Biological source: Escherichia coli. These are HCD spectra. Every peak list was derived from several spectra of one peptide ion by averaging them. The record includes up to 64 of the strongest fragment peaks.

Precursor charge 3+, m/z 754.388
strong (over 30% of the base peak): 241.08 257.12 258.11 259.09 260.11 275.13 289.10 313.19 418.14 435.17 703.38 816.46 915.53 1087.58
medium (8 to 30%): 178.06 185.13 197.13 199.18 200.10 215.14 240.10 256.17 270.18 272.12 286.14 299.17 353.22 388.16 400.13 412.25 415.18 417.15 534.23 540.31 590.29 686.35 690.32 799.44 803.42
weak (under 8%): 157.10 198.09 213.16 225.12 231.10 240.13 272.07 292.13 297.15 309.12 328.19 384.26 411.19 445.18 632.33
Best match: IAQVQYLVDGLEEIGVVC[Carbamidomethyl]QQ (high, 99%)
Molecular formula: C99H161N25O33S | From protein: Tryptophanase (tnaA, P0A853) | Taxon: Escherichia coli | Residues whose order the peaks leave open: I1-A2, D9-G10, L11-I14, G15-V16
Assignments: 157.10 (int. GV), 185.13 (b2), 200.10 (int. AQ), 213.16 (int. LV), 231.10 (int. EE-28), 241.08 (int. EE-18), 256.17 (int. GVV), 257.12 (y2-18), 258.11 (y2-17), 259.09 (int. EE), 260.11 (int. VC[Carbamidomethyl]), 270.18 (int. IGV), 272.12 (int. VDG), 275.13 (y2), 286.14 (int. DGL), 289.10 (int. C[Carbamidomethyl]Q), 292.13 (int. QY), 299.17 (int. AQV), 313.19 (b3), 328.19 (int. LVD), 384.26 (a4), 388.16 (int. VC[Carbamidomethyl]Q), 412.25 (b4), 415.18 (int. DGLE), 417.15 (y3-18), 418.14 (y3-17), 435.17 (y3), 534.23 (y4), 540.31 (b5), 686.35 (b6-17), 690.32 (y6), 703.38 (b6), 799.44 (b7-17), 816.46 (b7), 915.53 (b8), 1087.58 (b10)